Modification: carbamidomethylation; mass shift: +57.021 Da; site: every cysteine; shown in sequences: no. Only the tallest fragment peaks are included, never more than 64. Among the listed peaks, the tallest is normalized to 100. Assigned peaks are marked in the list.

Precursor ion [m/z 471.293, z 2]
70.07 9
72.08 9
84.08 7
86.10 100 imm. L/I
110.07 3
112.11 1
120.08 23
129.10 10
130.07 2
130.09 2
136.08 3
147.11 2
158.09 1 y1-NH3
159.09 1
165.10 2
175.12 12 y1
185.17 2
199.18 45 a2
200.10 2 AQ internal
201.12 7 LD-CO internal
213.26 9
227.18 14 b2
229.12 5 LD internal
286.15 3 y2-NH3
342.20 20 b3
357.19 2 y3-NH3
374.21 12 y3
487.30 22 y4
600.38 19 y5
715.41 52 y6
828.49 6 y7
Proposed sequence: LLDILAQR
Confidence in the match: near certain, 99%
PTMs: none | Calculated mass: 940.5706 Da | Share of listed intensity explained: 79% | Cleavages seen: 6 of 7 | Residues the ladder does not order: A6-Q7

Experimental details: Origin (species): Dreissena polymorpha. Digestion of the proteins employed trypsin. Measured on Q Exactive.